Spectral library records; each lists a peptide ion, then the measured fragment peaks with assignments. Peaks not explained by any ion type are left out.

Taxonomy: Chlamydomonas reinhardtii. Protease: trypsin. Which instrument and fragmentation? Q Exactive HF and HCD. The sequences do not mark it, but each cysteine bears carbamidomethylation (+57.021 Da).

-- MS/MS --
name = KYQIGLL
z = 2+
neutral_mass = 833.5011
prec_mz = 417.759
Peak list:
132.102 -> I=1.00 (y1)
136.076 -> I=0.11 (immonium Y)
245.186 -> I=0.13 (y2)
264.172 -> I=0.05 (a2)
274.156 -> I=0.06 (b2-18)
292.163 -> I=0.08 (b2)
402.213 -> I=0.10 (b3-18)
420.224 -> I=0.23 (b3)
533.308 -> I=0.10 (b4)
562.335 -> I=0.09 (a5)
590.332 -> I=0.33 (b5)
675.414 -> I=0.09 (a6)
703.412 -> I=0.14 (b6)
Match confidence: high, 95%

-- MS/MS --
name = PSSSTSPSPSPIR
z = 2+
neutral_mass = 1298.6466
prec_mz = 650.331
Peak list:
157.098 -> I=0.27 (a2)
158.093 -> I=0.17 (y1-17)
167.082 -> I=0.14 (b2-18)
175.119 -> I=0.92 (y1)
185.092 -> I=0.54 (b2)
254.115 -> I=0.27 (b3-18)
272.125 -> I=0.14 (b3)
341.147 -> I=0.08 (b4-18)
569.343 -> I=0.22 (y5)
753.424 -> I=1.00 (y7)
840.456 -> I=0.42 (y8)
941.505 -> I=0.25 (y9)
1028.536 -> I=0.24 (y10)
1115.574 -> I=0.31 (y11)
1116.571 -> I=0.32 (y11 isotope)
1202.601 -> I=0.32 (y12)
Match confidence: very high, 99%

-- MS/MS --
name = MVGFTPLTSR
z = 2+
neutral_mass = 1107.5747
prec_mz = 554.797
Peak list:
104.053 -> I=0.25 (immonium M)
120.081 -> I=0.07 (immonium F)
129.102 -> I=0.03 (int VG-28)
157.097 -> I=0.01 (int VG)
175.119 -> I=0.06 (y1)
177.102 -> I=0.03 (int GF-28)
183.149 -> I=0.02 (int PL-28)
203.121 -> I=1.00 (a2)
205.098 -> I=0.03 (int GF)
211.144 -> I=0.02 (int PL)
231.116 -> I=0.23 (b2)
249.124 -> I=0.01 (int FT)
262.151 -> I=0.02 (y2)
287.171 -> I=0.05 (y5^2)
288.137 -> I=0.14 (b3)
294.181 -> I=0.01 (int TPL-18)
304.165 -> I=0.01 (int VGF)
306.143 -> I=0.03 (int GFT)
312.193 -> I=0.02 (int TPL)
328.690 -> I=0.02 (y6-18^2)
346.172 -> I=0.02 (y3-17)
363.200 -> I=0.03 (y3)
405.213 -> I=0.01 (int VGFT)
476.280 -> I=0.03 (y4)
573.335 -> I=0.37 (y5)
657.355 -> I=0.01 (y6-17)
674.382 -> I=0.15 (y6)
821.453 -> I=0.07 (y7)
860.464 -> I=0.04 (y8-18)
878.472 -> I=0.70 (y8)
977.542 -> I=0.07 (y9)
Match confidence: very high, 99%